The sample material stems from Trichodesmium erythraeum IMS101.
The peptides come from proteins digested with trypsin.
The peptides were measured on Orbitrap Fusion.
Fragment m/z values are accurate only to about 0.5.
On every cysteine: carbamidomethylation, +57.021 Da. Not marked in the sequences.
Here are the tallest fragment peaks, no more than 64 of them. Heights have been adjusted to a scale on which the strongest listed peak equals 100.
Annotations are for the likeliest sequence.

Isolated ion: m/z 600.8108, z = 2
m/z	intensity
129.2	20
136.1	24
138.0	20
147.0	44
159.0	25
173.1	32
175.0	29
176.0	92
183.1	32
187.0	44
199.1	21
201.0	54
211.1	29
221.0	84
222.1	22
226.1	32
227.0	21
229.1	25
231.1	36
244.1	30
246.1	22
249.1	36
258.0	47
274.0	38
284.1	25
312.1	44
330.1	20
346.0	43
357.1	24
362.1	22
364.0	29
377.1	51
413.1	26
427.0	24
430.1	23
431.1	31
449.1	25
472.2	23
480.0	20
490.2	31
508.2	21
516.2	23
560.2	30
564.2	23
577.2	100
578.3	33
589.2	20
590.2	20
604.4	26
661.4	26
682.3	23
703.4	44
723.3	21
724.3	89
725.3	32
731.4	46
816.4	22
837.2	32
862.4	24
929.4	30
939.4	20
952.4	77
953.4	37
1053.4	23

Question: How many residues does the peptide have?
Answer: It contains 10 residues.

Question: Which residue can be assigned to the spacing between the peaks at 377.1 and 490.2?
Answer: The difference is 113.1, which corresponds to leucine or isoleucine (L/I), residue mass 113.1.

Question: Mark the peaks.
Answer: 147.0 y1 | 377.1 y3 | 490.2 y4 | 577.2 y5 | 724.3 y6 | 837.2 y7 | 952.4 y8 | 1053.4 y9 | 249.1 b2 | 364.0 b3 | 472.2 y4-H2O | 231.1 b2-H2O | 346.0 b3-H2O | 221.0 a2 | 449.1 a4 | 578.3 y5 13C | 725.3 y6 13C | 953.4 y8 13C

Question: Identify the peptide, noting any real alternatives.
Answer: FTDLFSLTEK [confident, 99%]

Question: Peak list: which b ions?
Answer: b2 and b3.